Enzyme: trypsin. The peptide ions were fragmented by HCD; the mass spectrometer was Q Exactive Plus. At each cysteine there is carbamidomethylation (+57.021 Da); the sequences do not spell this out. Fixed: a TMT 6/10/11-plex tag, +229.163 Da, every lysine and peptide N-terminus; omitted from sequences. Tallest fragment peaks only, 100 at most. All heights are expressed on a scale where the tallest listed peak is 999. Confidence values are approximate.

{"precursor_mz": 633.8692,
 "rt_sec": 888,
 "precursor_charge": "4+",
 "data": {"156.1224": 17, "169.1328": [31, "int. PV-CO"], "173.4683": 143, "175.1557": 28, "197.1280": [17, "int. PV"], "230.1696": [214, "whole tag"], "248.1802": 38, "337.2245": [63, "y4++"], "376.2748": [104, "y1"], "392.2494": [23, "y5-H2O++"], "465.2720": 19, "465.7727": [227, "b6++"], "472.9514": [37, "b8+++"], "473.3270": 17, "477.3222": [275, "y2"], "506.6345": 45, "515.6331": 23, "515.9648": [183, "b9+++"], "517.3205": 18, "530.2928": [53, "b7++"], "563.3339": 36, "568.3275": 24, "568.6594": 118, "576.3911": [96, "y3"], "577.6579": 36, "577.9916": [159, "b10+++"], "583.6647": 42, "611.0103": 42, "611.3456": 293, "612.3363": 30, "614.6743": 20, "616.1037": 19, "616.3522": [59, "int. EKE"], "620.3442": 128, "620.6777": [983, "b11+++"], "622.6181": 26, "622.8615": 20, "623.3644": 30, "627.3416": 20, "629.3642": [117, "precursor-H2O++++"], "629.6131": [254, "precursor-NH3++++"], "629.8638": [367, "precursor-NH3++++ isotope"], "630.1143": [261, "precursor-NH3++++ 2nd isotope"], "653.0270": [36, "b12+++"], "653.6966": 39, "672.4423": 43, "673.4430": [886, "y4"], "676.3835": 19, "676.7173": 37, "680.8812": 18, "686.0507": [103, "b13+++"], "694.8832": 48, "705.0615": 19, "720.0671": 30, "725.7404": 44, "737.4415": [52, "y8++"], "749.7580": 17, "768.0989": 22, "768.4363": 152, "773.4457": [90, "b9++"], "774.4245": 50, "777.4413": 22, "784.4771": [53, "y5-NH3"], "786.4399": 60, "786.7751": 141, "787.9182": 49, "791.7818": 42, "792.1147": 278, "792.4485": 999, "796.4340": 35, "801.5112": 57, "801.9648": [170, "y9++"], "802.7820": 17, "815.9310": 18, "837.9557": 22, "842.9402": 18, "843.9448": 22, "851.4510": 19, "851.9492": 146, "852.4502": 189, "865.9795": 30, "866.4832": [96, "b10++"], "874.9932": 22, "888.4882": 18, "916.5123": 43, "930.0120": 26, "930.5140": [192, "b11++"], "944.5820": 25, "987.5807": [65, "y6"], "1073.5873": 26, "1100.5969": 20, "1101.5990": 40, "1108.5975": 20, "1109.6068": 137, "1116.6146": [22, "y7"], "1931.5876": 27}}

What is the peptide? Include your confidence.
GGGKGDEKEWQPVTK
Confidence: 99%

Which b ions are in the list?
b6, b7, b8, b9, b10, b11, b12 and b13.

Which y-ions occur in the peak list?
y1, y2, y3, y4, y6, y7, y8 and y9.

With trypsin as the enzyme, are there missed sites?
After K4 and K8; 2 in total.